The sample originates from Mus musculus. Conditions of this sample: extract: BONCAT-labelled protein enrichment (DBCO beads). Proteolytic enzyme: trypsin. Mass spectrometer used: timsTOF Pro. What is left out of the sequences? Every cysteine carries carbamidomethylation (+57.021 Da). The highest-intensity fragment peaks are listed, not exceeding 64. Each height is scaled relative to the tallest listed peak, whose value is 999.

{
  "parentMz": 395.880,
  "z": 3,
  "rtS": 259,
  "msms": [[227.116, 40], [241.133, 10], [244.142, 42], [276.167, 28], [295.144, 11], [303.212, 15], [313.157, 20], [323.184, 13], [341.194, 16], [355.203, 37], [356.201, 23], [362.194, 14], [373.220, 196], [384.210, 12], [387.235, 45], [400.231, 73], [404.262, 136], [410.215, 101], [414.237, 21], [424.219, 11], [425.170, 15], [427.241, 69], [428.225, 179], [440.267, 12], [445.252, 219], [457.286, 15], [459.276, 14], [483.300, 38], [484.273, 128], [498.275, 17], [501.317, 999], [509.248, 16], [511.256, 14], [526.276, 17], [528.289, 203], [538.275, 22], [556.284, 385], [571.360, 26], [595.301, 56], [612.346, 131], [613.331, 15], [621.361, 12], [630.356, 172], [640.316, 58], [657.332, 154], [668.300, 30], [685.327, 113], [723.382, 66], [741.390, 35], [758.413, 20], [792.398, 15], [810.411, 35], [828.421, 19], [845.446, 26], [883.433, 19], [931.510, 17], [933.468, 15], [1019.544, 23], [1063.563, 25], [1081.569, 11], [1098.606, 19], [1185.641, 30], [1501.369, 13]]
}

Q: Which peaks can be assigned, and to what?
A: y2 +RK at 303.21, y3 +T at 404.26, y4 +P at 501.32, y5 +E at 630.36, y6 +Q at 758.41, y7 +S at 845.45, y9 +RP at 1098.61, b2 +SR at 244.14, b3 +P at 341.19, b4 +S at 428.23, b5 +Q at 556.28, b6 +E at 685.33, b8 +PT at 883.43, y3-NH3 at 387.24, y4-H2O at 483.30, y5-H2O at 612.35, y5-NH3 at 613.33, y6-NH3 at 741.39, y7-NH3 at 828.42, y9-NH3 at 1081.57, b2-NH3 at 227.12, b3-H2O at 323.18, b4-H2O at 410.22, b5-H2O at 538.28, b6-NH3 at 668.30, b9-H2O²⁺ at 511.26, a4 at 400.23, a5 at 528.29, a6 at 657.33, parent at 1185.64

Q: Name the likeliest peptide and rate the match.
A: SRPSQEPTRK
Est. probability: 0.99
Also possible: none close

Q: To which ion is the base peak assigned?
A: m/z 501.317 is y4: the last 4 residues (PTRK), charge 1+.